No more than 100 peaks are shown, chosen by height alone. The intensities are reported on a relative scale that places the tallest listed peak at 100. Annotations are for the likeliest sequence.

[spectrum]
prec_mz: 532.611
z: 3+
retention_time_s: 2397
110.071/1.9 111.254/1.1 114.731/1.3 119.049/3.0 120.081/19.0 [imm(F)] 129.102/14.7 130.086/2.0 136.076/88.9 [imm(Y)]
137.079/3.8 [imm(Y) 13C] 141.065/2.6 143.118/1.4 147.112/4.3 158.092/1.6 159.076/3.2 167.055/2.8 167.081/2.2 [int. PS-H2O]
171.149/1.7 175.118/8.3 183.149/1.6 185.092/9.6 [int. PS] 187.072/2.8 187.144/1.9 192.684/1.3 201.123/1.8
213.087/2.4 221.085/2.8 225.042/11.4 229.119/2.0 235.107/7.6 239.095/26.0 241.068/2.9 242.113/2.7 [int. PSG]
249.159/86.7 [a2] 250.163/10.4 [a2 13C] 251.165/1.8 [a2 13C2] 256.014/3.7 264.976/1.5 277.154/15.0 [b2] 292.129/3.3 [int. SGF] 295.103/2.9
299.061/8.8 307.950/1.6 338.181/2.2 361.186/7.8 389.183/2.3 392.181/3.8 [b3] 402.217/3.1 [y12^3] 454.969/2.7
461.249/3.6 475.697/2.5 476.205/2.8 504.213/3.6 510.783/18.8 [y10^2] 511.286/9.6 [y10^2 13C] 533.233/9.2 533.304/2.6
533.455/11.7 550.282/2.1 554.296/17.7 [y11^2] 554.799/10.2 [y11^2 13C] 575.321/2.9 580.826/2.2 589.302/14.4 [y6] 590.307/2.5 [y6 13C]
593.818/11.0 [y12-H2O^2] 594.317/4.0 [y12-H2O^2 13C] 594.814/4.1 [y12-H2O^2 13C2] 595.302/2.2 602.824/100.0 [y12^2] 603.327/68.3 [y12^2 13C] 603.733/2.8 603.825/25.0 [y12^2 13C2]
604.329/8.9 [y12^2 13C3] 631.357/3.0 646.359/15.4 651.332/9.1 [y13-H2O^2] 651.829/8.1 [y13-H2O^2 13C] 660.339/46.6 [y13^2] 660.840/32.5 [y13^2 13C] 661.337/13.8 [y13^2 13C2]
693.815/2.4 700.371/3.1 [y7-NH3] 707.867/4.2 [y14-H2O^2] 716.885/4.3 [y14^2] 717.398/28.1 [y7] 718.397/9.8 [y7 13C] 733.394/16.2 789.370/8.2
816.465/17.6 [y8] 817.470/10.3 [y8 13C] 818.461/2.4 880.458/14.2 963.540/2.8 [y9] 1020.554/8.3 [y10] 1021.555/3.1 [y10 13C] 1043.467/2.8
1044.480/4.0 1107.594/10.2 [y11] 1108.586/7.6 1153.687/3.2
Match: YIDPSGFVKALGLDT [90%]
PTMs: none
Calculated mass: 1594.8243 Da
Share of listed intensity explained: 73%
Bond coverage: 9 of 14
Organism: Homo sapiens
Stretches of unproven order: A10-T15

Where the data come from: The sample comes from Homo sapiens. The spectra were recorded with HCD fragmentation.